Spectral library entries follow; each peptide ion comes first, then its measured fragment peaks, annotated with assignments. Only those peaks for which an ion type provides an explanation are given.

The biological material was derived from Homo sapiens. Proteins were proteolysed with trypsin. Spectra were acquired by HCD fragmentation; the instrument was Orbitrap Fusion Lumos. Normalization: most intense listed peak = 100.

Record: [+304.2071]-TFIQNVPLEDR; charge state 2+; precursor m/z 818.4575
175.119 100% y1,
290.145 62% y2,
305.214 18% intact tag,
340.185 12% internal PLE,
402.161 15% y3-NH3,
406.262 44% b1,
455.212 10% internal PLED,
525.335 9% a2,
553.331 40% b2,
612.298 34% y5-NH3,
629.324 73% y5,
638.419 16% a3,
666.414 38% b3,
728.392 23% y6,
794.472 34% b4,
809.453 18% p-H2O^2+,
809.942 17% p-NH3^2+,
842.436 23% y7,
880.518 12% a5,
908.515 66% b5,
970.492 34% y8,
979.588 20% a6,
1007.585 60% b6,
1083.575 44% y9,
1230.647 60% y10
Certainty: secure

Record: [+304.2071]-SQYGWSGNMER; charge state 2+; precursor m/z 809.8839
159.092 14% imm W,
175.119 100% y1,
287.135 16% y2-NH3,
305.214 26% intact tag,
364.252 12% a1,
392.247 74% b1,
418.175 12% y3-NH3,
435.202 11% y3,
492.311 16% a2,
520.306 47% b2,
532.218 25% y4-NH3,
606.266 24% y5,
655.374 25% a3,
683.369 45% b3,
693.298 37% y6,
740.391 60% b4,
800.879 41% p-H2O^2+,
879.377 20% y7,
898.474 32% a5,
919.373 11% y8-NH3,
926.469 45% b5,
936.399 71% y8,
1013.500 27% b6,
1070.526 23% b7,
1099.461 76% y9,
1184.564 34% b8,
1210.496 19% y10-NH3,
1227.520 55% y10
Certainty: secure

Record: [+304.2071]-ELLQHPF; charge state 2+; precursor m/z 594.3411
110.071 53% imm H,
235.119 7% internal HP,
242.150 1% internal LQ,
263.139 80% y2,
266.125 2% internal QH,
305.215 1% intact tag,
379.209 1% internal LQH,
382.188 9% y3-H2O,
400.198 5% y3,
406.263 2% a1,
434.258 19% b1,
454.270 1% b5-H2O^2+,
463.276 7% b5^2+,
519.347 3% a2,
547.342 39% b2,
632.431 5% a3,
660.426 55% b3,
760.489 15% a4,
770.475 1% b4-H2O,
788.484 100% b4,
897.548 12% a5,
908.517 1% b5-NH3,
925.543 11% b5
Certainty: probable

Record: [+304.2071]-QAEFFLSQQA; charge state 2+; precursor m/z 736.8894
120.081 51% imm F,
200.103 30% y2-H2O,
201.087 24% y2-NH3,
201.123 3% internal LS,
216.098 17% internal SQ,
218.113 12% y2,
257.124 4% internal QQ,
305.215 8% intact tag,
328.162 9% y3-H2O,
329.146 5% y3-NH3,
344.156 6% internal SQQ,
405.278 3% a1,
433.273 25% b1,
476.317 3% a2,
504.310 9% b2,
605.358 6% a3,
633.353 60% b3,
752.425 9% a4,
780.421 100% b4,
899.494 20% a5,
927.489 84% b5,
1012.577 5% a6,
1040.572 26% b6,
1099.606 3% a7,
1109.593 10% b7-H2O,
1127.605 7% b7,
1255.667 3% b8
Certainty: secure